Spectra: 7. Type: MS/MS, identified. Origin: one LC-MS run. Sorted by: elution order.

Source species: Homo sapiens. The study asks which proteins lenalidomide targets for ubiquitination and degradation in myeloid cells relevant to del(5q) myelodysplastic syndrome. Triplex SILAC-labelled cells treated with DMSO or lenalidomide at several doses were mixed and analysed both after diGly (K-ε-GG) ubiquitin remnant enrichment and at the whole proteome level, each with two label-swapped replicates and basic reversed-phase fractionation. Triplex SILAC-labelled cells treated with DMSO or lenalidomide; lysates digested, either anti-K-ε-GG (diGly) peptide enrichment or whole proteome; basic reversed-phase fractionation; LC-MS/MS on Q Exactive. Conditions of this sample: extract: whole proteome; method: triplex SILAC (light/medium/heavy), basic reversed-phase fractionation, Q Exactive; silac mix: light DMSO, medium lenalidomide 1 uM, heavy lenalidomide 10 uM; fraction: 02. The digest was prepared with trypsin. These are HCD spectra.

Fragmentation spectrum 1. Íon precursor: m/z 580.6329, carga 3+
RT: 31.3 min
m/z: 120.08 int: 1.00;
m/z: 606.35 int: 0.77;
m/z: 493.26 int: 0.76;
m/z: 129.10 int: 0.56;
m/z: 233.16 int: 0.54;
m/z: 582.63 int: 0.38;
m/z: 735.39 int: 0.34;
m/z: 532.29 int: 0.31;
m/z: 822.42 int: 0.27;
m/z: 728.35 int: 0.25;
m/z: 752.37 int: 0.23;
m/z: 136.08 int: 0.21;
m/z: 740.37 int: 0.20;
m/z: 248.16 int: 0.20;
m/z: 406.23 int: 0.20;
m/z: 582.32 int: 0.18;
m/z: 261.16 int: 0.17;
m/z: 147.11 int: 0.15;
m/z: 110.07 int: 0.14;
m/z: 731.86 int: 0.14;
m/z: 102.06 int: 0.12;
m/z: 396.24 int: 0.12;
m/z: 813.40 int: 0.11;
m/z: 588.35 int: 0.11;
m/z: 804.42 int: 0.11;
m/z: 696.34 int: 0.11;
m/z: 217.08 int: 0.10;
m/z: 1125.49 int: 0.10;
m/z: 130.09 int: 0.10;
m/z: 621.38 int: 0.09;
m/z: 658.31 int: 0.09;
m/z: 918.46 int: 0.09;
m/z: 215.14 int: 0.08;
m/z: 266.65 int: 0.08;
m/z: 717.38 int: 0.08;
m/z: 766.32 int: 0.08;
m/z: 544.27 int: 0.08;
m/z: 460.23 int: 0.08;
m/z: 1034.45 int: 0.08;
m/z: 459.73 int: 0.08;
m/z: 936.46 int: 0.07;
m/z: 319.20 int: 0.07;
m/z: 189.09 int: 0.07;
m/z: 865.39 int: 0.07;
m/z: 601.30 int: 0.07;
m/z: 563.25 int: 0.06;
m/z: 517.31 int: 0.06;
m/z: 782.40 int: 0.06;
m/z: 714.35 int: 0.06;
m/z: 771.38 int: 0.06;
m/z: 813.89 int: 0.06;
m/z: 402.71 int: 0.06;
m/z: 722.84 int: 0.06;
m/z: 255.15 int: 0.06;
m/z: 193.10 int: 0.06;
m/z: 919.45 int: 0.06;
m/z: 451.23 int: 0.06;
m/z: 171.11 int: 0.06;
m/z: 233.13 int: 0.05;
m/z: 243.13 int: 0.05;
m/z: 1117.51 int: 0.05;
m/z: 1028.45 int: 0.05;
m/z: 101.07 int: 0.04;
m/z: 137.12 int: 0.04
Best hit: FLKQATDNSEISSATK (0.99)
Calculated mass: 1738.8737 Da | Precursor error: +1.8 ppm | Residues the ladder does not order: F1-L2, K3-Q4, T6-D7
Peak identities: immonium F = 120.08; y6 = 606.35; y5 = 493.26; y1-H2O = 129.10; a2 = 233.16; y7 = 735.39; y8 = 822.42; y14++ = 740.37; y2 = 248.16; y4 = 406.23; b2 = 261.16; y1 = 147.11; y14-NH3++ = 731.86; immonium E = 102.06; b5 = 588.35; b7 = 804.42; internal TD = 217.08; y1-NH3 = 130.09; b8 = 918.46; internal EI-CO = 215.14; y7-H2O = 717.38; b8++ isotope = 460.23; y10-NH3 = 1034.45; b8++ = 459.73; y9 = 936.46; y3 = 319.20; internal TD-CO = 189.09; b4 = 517.31; b7++ = 402.71; b8-NH3++ = 451.23; internal EI = 243.13; b10-NH3 = 1117.51; immonium Q = 101.07

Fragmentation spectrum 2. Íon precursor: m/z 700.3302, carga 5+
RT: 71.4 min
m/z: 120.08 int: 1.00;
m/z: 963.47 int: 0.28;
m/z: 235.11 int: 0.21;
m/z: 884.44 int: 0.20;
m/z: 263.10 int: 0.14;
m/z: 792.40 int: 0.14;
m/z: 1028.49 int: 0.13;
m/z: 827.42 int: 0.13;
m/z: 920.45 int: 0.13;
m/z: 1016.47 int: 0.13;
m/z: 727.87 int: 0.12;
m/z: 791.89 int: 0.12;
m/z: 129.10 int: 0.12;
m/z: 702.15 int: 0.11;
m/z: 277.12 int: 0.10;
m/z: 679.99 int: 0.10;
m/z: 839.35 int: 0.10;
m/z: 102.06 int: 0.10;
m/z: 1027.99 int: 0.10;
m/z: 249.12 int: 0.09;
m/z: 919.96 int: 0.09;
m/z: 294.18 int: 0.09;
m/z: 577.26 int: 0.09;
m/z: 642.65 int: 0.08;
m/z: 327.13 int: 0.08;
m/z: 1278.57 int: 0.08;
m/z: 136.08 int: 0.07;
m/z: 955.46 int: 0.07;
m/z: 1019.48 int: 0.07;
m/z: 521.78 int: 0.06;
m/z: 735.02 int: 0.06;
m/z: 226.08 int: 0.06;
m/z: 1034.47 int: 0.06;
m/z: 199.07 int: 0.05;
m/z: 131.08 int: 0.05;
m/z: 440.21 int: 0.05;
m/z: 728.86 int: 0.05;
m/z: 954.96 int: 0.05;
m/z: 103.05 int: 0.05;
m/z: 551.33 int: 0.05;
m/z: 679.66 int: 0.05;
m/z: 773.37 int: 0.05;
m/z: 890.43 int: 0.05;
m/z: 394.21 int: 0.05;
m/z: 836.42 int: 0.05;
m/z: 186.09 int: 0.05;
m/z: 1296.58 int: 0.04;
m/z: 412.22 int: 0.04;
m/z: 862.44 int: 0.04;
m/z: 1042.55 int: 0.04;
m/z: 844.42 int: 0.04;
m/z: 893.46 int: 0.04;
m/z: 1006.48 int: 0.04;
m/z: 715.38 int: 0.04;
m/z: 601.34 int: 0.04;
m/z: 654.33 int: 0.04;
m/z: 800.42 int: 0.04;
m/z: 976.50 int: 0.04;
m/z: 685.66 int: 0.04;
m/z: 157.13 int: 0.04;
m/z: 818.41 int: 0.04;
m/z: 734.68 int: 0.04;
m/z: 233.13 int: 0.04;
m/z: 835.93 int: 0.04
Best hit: ENTIKFEGDFDFESANAQFNREELDKEFK (0.90)
Calculated mass: 3496.6059 Da | Precursor error: +2.5 ppm | Residues the ladder does not order: E1-E7, G8-D9, F10-D11, N20-E27, F28-K29
Peak identities: immonium F = 120.08; y16++ = 963.47; internal DF-CO = 235.11; y14++ = 884.44; internal DF = 263.10; y12++ isotope = 792.40; y17++ isotope = 1028.49; y13++ = 827.42; y15++ isotope = 920.45; b9-H2O = 1016.47; y11++ = 727.87; y12++ = 791.89; y1-H2O = 129.10; internal FE = 277.12; a1 = 102.06; y17++ = 1027.99; internal FE-CO = 249.12; y15++ = 919.96; y2 = 294.18; y16+++ = 642.65; b3-H2O = 327.13; b11-H2O = 1278.57; y16-NH3++ isotope = 955.46; y18+++ isotope = 735.02; b2-H2O = 226.08; b9 = 1034.47; b4-H2O = 440.21; y16-NH3++ = 954.96; internal AN = 186.09; b11 = 1296.58; b7 = 862.44; b7-H2O = 844.42; b6-H2O = 715.38; y10++ = 654.33; y17+++ = 685.66; y13-H2O++ = 818.41; y18+++ = 734.68

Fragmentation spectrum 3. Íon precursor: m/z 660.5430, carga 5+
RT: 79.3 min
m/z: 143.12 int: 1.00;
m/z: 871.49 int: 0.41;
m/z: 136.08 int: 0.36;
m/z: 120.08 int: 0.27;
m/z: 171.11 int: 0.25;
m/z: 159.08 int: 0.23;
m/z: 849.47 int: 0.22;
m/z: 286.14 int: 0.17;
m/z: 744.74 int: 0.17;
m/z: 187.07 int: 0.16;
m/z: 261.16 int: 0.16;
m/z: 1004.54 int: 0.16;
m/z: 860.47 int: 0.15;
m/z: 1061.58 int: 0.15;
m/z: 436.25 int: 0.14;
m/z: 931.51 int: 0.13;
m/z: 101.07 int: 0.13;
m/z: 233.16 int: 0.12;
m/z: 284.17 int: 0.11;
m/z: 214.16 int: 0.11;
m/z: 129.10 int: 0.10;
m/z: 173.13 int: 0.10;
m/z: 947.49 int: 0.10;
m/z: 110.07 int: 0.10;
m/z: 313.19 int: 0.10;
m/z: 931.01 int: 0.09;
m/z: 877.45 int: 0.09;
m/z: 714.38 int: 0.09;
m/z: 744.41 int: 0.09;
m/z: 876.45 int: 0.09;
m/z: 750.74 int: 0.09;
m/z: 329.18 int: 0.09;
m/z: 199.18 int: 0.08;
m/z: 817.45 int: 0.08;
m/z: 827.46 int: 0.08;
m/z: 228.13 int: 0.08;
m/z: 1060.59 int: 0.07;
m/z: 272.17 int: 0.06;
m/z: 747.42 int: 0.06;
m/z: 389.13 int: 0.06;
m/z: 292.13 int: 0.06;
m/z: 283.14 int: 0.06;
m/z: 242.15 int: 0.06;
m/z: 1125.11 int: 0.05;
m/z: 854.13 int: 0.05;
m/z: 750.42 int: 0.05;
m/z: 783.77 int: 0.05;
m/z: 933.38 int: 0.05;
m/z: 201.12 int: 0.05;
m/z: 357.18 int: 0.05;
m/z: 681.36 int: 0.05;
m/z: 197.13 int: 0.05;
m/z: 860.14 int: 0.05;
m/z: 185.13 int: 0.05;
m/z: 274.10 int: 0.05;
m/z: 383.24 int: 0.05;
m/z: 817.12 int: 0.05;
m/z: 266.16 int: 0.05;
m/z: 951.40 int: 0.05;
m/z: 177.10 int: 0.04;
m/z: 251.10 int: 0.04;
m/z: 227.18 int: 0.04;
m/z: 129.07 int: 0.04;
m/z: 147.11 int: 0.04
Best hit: GIDASDYQTVQIFYPSKDGTKIPMFIVHK (0.90)
Calculated mass: 3297.6744 Da | Precursor error: +1.3 ppm | Residues the ladder does not order: G1-I2, S5-Q8, Q11-I12, P15-I22, P23-I26
Peak identities: a2 = 143.12; y7 = 871.49; immonium Y = 136.08; immonium F = 120.08; b2 = 171.11; internal AS = 159.08; y15++ = 849.47; b3 = 286.14; internal DA = 187.07; internal IF = 261.16; y17++ = 1004.54; y7++ = 436.25; y16++ isotope = 931.51; immonium Q = 101.07; internal IF-CO = 233.16; y2 = 284.17; internal QI-CO = 214.16; y1-H2O = 129.10; internal TV-CO = 173.13; immonium H = 110.07; internal PSK = 313.19; y16++ = 931.01; a4 = 329.18; y21+++ isotope = 817.45; internal VQ = 228.13; internal DASD = 389.13; internal YQ = 292.13; internal QI = 242.15; y19++ = 1125.11; y19+++ = 750.42; internal TV = 201.12; b4 = 357.18; internal DAS = 274.10; y3 = 383.24; y21+++ = 817.12; y2-H2O = 266.16; b9 = 951.40; y1 = 147.11

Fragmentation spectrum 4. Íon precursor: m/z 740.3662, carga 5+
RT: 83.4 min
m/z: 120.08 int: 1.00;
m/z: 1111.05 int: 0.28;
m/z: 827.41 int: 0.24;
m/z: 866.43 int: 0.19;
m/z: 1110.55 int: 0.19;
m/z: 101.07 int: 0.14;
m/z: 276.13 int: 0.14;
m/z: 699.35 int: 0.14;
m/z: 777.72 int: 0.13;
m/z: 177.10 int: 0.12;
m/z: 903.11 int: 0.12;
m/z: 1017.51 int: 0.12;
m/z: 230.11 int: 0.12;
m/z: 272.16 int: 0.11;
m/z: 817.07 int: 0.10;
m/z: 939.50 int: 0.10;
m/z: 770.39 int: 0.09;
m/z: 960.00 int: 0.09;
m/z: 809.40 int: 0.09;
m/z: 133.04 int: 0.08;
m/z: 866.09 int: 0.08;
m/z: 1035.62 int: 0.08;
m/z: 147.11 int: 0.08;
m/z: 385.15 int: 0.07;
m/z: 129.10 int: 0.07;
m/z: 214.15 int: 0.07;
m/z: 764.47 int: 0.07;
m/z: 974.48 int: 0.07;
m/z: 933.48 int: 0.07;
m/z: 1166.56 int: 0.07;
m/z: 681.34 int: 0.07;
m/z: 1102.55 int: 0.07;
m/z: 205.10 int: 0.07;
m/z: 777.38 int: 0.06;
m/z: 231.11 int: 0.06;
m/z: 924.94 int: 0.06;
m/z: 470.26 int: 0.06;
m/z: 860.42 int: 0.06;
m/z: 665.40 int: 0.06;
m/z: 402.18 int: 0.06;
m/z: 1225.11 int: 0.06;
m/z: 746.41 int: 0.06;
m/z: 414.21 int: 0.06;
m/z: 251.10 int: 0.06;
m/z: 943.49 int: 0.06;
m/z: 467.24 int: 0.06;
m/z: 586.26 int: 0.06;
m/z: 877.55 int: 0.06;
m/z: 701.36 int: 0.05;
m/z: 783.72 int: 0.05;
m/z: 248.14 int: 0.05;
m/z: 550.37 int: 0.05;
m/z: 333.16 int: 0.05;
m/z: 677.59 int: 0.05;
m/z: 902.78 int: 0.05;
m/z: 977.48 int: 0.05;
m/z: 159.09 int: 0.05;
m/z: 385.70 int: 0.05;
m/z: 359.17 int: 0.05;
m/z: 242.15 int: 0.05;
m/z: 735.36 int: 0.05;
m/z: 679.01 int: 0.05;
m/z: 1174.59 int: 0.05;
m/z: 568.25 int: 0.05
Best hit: QIC(+57.02)PSLAGFQFTQWDSETHNESVSALVDKFKK (0.99)
Calculated mass: 3696.7882 Da | Precursor error: +1.7 ppm | Residues the ladder does not order: Q1-I2, P4-S5, S16-V23, S24-A25, K29-K31
Peak identities: immonium F = 120.08; y19++ isotope = 1111.05; b8 = 827.41; y22+++ isotope = 866.43; y19++ = 1110.55; a1 = 101.07; internal FQ = 276.13; b6 = 699.35; internal GF-CO = 177.10; y18++ = 1017.51; internal TQ = 230.11; internal SLA = 272.16; y21+++ = 817.07; b7 = 770.39; y17++ = 960.00; b8-H2O = 809.40; immonium C(cam) = 133.04; y22+++ = 866.09; y9 = 1035.62; y1 = 147.11; b3-NH3 = 385.15; y1-H2O = 129.10; a2 = 214.15; y6 = 764.47; b9 = 974.48; b6-H2O = 681.34; b10 = 1102.55; internal GF = 205.10; y5 = 665.40; b3 = 402.18; y21++ = 1225.11; b5 = 586.26; y7 = 877.55; internal FQ-CO = 248.14; y4 = 550.37; internal GFQ = 333.16; immonium W = 159.09; b2 = 242.15; y20++ = 1174.59; b5-H2O = 568.25

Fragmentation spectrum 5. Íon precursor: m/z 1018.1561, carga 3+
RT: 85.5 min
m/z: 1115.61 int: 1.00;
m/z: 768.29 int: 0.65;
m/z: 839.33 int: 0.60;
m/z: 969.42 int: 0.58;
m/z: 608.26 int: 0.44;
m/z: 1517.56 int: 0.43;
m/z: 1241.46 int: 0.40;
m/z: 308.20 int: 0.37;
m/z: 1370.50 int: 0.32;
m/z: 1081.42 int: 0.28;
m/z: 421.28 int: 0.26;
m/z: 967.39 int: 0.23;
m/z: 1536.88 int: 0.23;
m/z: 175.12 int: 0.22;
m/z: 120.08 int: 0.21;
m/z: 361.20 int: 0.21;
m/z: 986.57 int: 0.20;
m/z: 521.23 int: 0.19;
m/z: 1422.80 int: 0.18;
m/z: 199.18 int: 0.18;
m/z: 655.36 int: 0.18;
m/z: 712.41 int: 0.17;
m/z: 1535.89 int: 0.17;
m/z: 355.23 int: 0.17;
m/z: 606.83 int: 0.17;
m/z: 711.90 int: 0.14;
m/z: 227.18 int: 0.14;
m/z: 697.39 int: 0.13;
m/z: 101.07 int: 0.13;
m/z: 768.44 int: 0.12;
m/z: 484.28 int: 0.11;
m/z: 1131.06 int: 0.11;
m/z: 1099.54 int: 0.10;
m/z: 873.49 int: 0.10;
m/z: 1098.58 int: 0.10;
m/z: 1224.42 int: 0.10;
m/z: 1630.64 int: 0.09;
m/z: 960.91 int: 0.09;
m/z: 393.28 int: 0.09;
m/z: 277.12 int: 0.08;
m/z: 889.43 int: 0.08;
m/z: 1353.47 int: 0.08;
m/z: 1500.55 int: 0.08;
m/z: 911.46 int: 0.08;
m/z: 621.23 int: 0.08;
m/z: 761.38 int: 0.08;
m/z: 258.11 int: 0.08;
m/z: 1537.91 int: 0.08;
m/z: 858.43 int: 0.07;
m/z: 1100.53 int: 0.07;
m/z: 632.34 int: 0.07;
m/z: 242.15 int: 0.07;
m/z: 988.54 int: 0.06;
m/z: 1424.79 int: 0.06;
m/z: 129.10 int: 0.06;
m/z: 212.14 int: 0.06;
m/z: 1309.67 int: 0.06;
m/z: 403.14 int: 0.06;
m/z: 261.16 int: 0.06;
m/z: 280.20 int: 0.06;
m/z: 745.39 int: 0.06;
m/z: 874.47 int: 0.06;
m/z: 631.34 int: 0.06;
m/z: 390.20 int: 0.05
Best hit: LLQEFNKIEPPLIFEC(+57.02)NQAC(+57.02)SC(+57.02)WR (0.99)
Calculated mass: 3051.4405 Da | Precursor error: +2.0 ppm | Residues the ladder does not order: none
Peak identities: b9 = 1115.61; y5 = 768.29; y6 = 839.33; y15++ = 969.42; y4 = 608.26; y11 = 1517.56; y9 = 1241.46; internal PPL = 308.20; y10 = 1370.50; y8 = 1081.42; internal PPLI = 421.28; y7 = 967.39; b13 isotope = 1536.88; y1 = 175.12; immonium F = 120.08; y2 = 361.20; b8 = 986.57; y3 = 521.23; b12 = 1422.80; a2 = 199.18; b11++ = 655.36; b12++ isotope = 712.41; b13 = 1535.89; b3 = 355.23; b10++ = 606.83; b12++ = 711.90; b2 = 227.18; internal PPLIFE = 697.39; immonium Q = 101.07; b13++ = 768.44; b4 = 484.28; b7 = 873.49; b9-NH3 = 1098.58; y12 = 1630.64; y15-NH3++ = 960.91; internal EF = 277.12; y10-NH3 = 1353.47; y11-NH3 = 1500.55; y9++ = 621.23; internal QE = 258.11; internal LQ = 242.15; internal C(+57.02)NQ = 403.14; internal IF = 261.16; b6 = 745.39; b5 = 631.34; internal IFE = 390.20

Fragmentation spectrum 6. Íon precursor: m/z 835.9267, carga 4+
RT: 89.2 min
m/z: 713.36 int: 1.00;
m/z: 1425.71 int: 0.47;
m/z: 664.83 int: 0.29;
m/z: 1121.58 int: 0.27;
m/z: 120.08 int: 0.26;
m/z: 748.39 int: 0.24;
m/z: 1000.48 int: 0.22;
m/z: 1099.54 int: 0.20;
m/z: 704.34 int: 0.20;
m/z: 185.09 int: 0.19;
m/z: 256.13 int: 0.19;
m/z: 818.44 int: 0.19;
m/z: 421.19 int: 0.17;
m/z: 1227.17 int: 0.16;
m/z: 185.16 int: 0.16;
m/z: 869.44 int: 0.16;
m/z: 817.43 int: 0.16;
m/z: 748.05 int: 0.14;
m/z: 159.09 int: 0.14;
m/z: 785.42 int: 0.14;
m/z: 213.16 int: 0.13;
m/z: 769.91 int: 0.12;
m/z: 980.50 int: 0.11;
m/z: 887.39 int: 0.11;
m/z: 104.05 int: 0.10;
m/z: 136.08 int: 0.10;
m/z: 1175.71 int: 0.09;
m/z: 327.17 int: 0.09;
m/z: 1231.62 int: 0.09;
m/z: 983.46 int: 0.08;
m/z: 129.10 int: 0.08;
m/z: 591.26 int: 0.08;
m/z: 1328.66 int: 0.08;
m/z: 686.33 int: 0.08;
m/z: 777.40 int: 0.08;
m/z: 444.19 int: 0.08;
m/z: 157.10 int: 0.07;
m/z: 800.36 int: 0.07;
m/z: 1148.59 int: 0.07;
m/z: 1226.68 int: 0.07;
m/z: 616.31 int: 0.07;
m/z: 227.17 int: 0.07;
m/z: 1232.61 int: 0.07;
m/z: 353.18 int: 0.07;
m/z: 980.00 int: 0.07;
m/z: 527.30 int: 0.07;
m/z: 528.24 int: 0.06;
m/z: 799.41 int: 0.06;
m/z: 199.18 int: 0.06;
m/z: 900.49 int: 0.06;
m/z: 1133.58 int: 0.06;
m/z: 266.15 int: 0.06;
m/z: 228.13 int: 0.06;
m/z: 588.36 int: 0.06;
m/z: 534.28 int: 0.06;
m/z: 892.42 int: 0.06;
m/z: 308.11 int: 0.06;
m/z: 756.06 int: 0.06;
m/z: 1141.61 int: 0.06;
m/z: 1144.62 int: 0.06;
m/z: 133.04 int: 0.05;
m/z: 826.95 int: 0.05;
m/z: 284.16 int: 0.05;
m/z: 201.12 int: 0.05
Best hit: VISPTGNEAMVPSVC(+57.02)FLIPPPNKDAIEMASR (0.90)
Calculated mass: 3339.6665 Da | Precursor error: +3.3 ppm | Residues the ladder does not order: V1-I2, S3-A9, P12-V14, C15-L17, P21-K23, A25-R31
Peak identities: y13++ = 713.36; y13 = 1425.71; y12++ = 664.83; y20++ = 1121.58; immonium F = 120.08; y20+++ isotope = 748.39; b10 = 1000.48; b11 = 1099.54; internal PSVC(+57.02)FL = 704.34; internal SP = 185.09; internal PTG = 256.13; internal C(+57.02)FL = 421.19; a2 = 185.16; b9 = 869.44; y20+++ = 748.05; b2 = 213.16; y14++ = 769.91; y17++ isotope = 980.50; immonium M = 104.05; y11 = 1231.62; b10-NH3 = 983.46; internal PSVC(+57.02)F = 591.26; y12 = 1328.66; y7 = 777.40; internal PSVC(+57.02) = 444.19; internal SP-CO = 157.10; y11++ = 616.31; internal LI = 227.17; y17++ = 980.00; internal LI-CO = 199.18; internal VPS-H2O = 266.15; internal C(+57.02)FLI = 534.28; y8 = 892.42; internal C(+57.02)F = 308.11; immonium C(cam) = 133.04; internal VPS = 284.16; internal IS = 201.12

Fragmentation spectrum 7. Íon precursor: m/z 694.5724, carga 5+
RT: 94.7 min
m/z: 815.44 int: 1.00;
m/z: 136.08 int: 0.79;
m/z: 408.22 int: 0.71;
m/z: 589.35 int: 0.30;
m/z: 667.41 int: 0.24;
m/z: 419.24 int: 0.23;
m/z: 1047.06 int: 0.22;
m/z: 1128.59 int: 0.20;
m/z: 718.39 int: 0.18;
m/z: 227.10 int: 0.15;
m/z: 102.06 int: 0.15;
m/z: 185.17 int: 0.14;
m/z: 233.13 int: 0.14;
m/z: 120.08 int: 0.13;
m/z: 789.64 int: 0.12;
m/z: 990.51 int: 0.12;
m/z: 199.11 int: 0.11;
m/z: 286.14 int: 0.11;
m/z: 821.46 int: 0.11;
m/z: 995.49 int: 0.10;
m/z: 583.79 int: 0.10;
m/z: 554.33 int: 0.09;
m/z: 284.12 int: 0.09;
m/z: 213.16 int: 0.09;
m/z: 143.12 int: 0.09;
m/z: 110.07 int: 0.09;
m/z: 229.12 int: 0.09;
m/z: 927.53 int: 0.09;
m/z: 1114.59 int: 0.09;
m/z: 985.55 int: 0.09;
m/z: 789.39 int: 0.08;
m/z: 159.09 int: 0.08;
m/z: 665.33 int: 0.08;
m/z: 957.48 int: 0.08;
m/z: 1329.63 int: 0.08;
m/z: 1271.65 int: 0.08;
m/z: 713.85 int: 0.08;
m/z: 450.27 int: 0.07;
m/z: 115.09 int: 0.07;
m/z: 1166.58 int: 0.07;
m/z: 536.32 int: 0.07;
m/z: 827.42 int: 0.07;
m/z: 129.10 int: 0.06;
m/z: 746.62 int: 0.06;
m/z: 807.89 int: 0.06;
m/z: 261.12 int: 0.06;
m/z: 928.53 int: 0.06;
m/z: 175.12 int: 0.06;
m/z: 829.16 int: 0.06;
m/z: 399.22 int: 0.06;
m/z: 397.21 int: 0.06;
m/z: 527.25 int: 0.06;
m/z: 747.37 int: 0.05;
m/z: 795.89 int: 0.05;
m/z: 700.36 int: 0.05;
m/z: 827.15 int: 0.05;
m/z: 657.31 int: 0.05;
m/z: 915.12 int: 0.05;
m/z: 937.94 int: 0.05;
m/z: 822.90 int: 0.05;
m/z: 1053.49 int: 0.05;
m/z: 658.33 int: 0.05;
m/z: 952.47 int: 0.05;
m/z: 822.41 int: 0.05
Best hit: AKGPVTIPYPLFQSHVEDLYVEGLPEGIPFR (0.99)
Calculated mass: 3467.8129 Da | Precursor error: +3.7 ppm | Residues the ladder does not order: A1-T6, P8-Y9, P10-L11, F12-D18, G27-I28, P29-F30
Peak identities: y7 = 815.44; immonium Y = 136.08; y7++ = 408.22; y5 = 589.35; b7 = 667.41; y3 = 419.24; b19++ = 1047.06; b20++ = 1128.59; y6 = 718.39; internal PE = 227.10; immonium E = 102.06; internal PY-CO = 233.13; b3-H2O++ = 120.08; b18++ = 990.51; internal PE-CO = 199.11; internal VEG = 286.14; b6 = 554.33; internal PEG = 284.12; immonium H = 110.07; internal VE = 229.12; b9 = 927.53; y10 = 1114.59; y9 = 985.55; y22++ = 1271.65; y20++ = 1166.58; b6-H2O = 536.32; internal PY = 261.12; y8 = 928.53; y1 = 175.12; y7-H2O++ = 399.22; internal EGLP = 397.21